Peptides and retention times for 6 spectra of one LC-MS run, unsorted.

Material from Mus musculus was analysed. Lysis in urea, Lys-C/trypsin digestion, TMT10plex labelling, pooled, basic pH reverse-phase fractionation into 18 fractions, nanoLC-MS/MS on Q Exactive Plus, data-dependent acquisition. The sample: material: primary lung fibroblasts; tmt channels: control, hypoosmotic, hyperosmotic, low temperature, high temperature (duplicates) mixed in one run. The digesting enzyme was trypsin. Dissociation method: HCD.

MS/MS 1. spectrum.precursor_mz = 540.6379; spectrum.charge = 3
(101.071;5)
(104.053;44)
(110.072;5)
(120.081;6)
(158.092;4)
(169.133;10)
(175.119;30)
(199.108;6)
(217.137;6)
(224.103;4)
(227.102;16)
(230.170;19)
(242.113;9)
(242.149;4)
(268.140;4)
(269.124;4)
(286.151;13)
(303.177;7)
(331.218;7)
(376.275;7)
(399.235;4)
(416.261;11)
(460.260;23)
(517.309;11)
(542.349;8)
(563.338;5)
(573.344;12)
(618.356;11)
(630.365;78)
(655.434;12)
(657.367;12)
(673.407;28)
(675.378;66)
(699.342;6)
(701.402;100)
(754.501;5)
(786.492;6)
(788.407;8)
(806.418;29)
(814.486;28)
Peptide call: [+229.1629]-TELGALMGTTLQR (prob. 0.99)
Assigned peaks: y1 at 175.119 | y2 at 303.177 | y3 at 416.261 | y4 at 517.309 | y5 at 618.356 | y6 at 675.378 | y7 at 806.418 | b1 at 331.218 | b2 at 460.260 | b3 at 573.344 | b4 at 630.365 | b5 at 701.402 | b6 at 814.486 | y1-NH3 at 158.092 | y2-NH3 at 286.151 | y3-NH3 at 399.235 | y6-H2O at 657.367 | y7-H2O at 788.407 | a5 at 673.407 | a6 at 786.492 | int(LQ) at 242.149 | imm(Q) at 101.071 | imm(M) at 104.053 | cleaved tag at 230.170
RT (min): 124.1

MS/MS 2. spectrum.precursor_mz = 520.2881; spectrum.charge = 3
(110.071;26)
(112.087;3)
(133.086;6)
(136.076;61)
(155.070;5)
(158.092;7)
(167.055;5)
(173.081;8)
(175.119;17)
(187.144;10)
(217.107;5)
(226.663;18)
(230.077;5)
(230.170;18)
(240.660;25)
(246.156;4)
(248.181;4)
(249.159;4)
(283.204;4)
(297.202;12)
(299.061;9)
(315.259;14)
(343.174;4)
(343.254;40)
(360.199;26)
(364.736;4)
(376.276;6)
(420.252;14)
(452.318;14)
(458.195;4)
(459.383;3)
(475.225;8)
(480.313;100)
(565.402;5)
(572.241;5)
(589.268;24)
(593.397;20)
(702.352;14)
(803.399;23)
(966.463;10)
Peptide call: [+229.1629]-IHLYTLNDNAR (prob. 0.99)
Assigned peaks: y1 at 175.119 | y2 at 246.156 | y3 at 360.199 | y4 at 475.225 | y5 at 589.268 | y6 at 702.352 | y7 at 803.399 | y8 at 966.463 | b1 at 343.254 | b2 at 480.313 | b2++ at 240.660 | b3 at 593.397 | b3++ at 297.202 | y1-NH3 at 158.092 | y3-NH3 at 343.174 | y4-NH3 at 458.195 | y5-NH3 at 572.241 | b5-H2O++ at 420.252 | a1 at 315.259 | a2 at 452.318 | a3 at 565.402 | int(ND) at 230.077 | imm(H) at 110.071 | imm(R-NH3) at 112.087 | imm(Y) at 136.076 | cleaved tag at 230.170
RT (min): 154.0

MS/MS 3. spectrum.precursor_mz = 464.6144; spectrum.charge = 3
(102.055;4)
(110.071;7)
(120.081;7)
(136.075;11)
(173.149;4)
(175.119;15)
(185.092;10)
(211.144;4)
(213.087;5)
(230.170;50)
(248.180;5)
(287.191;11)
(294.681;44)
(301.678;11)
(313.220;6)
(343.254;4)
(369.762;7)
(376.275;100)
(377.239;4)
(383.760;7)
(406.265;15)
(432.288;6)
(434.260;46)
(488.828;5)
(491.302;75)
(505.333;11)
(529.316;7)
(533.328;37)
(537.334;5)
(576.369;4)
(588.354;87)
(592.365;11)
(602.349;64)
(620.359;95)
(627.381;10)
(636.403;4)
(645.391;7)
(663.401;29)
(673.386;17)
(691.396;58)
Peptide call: [+229.1629]-GFVSALPDK[+229.1629] (prob. 0.99)
Assigned peaks: y1 at 376.275 | y2 at 491.302 | y3 at 588.354 | y3++ at 294.681 | b1 at 287.191 | b2 at 434.260 | b3 at 533.328 | b4 at 620.359 | b5 at 691.396 | b4-H2O at 602.349 | b5-H2O at 673.386 | a2 at 406.265 | a3 at 505.333 | a4 at 592.365 | a5 at 663.401 | int(PD-CO) at 185.092 | int(LP) at 211.144 | int(PD) at 213.087 | imm(F) at 120.081 | cleaved tag at 230.170
RT (min): 106.0

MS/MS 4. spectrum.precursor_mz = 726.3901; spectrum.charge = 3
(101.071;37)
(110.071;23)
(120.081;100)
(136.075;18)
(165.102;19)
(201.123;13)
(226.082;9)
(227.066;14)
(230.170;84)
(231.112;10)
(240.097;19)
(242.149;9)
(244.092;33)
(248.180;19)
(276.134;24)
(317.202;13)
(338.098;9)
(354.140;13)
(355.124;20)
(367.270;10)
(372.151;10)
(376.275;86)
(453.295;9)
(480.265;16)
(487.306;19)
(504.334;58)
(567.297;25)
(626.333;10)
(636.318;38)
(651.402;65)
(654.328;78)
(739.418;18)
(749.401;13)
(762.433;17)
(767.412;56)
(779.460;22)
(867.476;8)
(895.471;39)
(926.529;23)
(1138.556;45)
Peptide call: [+229.1629]-SYSSLQQDIFQFQK[+229.1629] (prob. 0.99)
Assigned peaks: y1 at 376.275 | y2 at 504.334 | y3 at 651.402 | y4 at 779.460 | y5 at 926.529 | b1 at 317.202 | b2 at 480.265 | b3 at 567.297 | b4 at 654.328 | b5 at 767.412 | b6 at 895.471 | b8 at 1138.556 | y2-NH3 at 487.306 | b4-H2O at 636.318 | b5-H2O at 749.401 | a4 at 626.333 | a5 at 739.418 | a6 at 867.476 | int(SL) at 201.123 | int(LQ) at 242.149 | int(QD) at 244.092 | int(FQ) at 276.134 | int(QQD) at 372.151 | imm(Q) at 101.071 | imm(F) at 120.081 | imm(Y) at 136.075 | cleaved tag at 230.170
RT (min): 139.7

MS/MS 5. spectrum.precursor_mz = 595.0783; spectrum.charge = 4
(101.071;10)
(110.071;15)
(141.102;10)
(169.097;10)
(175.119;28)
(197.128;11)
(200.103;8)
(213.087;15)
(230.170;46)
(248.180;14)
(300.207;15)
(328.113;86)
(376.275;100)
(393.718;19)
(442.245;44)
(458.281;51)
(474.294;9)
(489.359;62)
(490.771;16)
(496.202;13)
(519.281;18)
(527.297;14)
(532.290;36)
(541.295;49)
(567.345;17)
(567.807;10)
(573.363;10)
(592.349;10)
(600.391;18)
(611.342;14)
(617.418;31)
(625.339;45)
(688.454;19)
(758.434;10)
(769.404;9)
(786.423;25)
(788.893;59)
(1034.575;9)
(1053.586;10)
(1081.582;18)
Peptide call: [+229.1629]-REEAAPPTPAPDDLAQLK[+229.1629] (prob. 0.90)
Assigned peaks: y1 at 376.275 | y2 at 489.359 | y3 at 617.418 | y4 at 688.454 | b5 at 786.423 | b5++ at 393.718 | b6++ at 442.245 | b7++ at 490.771 | b8 at 1081.582 | b8++ at 541.295 | b10++ at 625.339 | b13++ at 788.893 | y3-NH3 at 600.391 | b5-NH3 at 769.404 | b8-H2O++ at 532.290 | a5 at 758.434 | a8 at 1053.586 | int(AP-CO) at 141.102 | int(AP) at 169.097 | int(AQ) at 200.103 | int(PD) at 213.087 | int(PDD) at 328.113 | int(PAPDD) at 496.202 | imm(Q) at 101.071 | cleaved tag at 230.170
RT (min): 97.6

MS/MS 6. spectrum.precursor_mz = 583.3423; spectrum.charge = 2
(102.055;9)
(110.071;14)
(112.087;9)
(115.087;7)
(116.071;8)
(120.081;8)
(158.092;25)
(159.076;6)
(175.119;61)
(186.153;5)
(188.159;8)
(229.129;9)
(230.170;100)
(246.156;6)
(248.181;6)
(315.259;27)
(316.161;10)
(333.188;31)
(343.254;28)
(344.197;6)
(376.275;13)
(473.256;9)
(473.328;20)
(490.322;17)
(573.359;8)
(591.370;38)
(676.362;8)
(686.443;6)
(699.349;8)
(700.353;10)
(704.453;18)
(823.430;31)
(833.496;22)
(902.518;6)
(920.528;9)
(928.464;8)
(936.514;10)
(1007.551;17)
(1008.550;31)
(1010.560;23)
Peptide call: [+229.1629]-IFTIESAR (prob. 0.99)
Assigned peaks: y1 at 175.119 | y2 at 246.156 | y3 at 333.188 | y6 at 676.362 | y7 at 823.430 | b1 at 343.254 | b2 at 490.322 | b3 at 591.370 | b4 at 704.453 | b5 at 833.496 | b6 at 920.528 | y1-NH3 at 158.092 | y2-NH3 at 229.129 | y3-NH3 at 316.161 | b3-H2O at 573.359 | b4-H2O at 686.443 | b6-H2O at 902.518 | a1 at 315.259 | int(SA) at 159.076 | imm(E) at 102.055 | imm(R-NH3) at 112.087 | imm(F) at 120.081 | cleaved tag at 230.170
RT (min): 98.2